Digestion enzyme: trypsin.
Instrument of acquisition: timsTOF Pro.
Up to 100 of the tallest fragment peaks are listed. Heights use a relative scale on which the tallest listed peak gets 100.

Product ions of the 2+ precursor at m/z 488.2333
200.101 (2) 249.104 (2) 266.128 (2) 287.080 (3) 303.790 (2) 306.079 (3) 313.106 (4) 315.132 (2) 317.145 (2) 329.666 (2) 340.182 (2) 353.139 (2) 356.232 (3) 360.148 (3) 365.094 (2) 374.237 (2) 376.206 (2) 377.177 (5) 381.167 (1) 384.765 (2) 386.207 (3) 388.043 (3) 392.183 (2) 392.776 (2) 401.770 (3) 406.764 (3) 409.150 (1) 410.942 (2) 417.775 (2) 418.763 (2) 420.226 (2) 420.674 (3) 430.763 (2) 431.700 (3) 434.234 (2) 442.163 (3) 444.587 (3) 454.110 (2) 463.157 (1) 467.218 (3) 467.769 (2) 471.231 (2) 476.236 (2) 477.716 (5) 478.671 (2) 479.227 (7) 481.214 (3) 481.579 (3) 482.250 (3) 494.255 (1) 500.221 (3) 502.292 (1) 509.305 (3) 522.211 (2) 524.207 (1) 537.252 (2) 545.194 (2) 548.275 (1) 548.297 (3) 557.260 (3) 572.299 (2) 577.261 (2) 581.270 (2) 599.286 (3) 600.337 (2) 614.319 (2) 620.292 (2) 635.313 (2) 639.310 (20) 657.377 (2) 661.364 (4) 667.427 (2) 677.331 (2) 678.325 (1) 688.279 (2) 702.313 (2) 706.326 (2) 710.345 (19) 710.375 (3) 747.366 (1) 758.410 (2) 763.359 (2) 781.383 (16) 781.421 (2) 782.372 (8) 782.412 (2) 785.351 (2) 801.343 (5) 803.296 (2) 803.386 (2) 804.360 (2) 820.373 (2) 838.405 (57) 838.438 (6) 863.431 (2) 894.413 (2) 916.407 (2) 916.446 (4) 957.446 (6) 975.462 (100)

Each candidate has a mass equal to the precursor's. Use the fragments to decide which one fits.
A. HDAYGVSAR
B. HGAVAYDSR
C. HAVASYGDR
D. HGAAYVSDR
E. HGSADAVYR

D
Matched b and y ions by option: 2 for A, 7 for B, 2 for C, 9 for D and 3 for E.

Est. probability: 99%
Assignments:
| m/z | ion |
|---|---|
| 200.101 | internal-GAA |
| 266.128 | b3 |
| 360.148 | y3-NH3 |
| 377.177 | y3 |
| 479.227 | precursor-H2O++ |
| 500.221 | b5 |
| 599.286 | b6 |
| 639.310 | y5 |
| 710.345 | y6 |
| 781.383 | y7 |
| 801.343 | b8 |
| 838.405 | y8 |
| 975.462 | precursor |